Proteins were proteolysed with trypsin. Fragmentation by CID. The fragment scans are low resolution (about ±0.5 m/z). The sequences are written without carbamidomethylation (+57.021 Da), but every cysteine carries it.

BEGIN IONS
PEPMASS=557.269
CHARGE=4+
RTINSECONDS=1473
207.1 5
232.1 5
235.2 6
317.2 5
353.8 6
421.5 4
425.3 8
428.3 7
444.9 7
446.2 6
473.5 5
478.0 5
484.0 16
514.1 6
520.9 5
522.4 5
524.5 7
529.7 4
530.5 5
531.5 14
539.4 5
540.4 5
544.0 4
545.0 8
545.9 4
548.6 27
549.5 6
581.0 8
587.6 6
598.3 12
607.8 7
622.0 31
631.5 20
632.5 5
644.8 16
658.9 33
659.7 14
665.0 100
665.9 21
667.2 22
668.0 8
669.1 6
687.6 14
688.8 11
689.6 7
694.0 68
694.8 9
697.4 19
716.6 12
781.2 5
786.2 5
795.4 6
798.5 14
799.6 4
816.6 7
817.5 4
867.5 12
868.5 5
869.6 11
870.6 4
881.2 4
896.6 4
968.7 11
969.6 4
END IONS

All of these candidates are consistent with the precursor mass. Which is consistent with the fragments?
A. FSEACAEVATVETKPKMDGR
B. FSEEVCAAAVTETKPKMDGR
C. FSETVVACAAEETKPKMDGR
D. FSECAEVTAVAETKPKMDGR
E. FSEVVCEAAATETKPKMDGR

A: FSEACAEVATVETKPKMDGR.

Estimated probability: 0.99
Assignments:
  665.0 y18+++
  694.0 y19+++
  622.0 y17+++
  667.2 y12++
  631.5 y11++
  531.5 y9++
  716.6 y13++
  598.3 y16+++
  581.0 y10++
  816.6 y15++
  235.2 b2
  795.4 b7
  207.1 a2
  232.1 y2
  896.6 y16++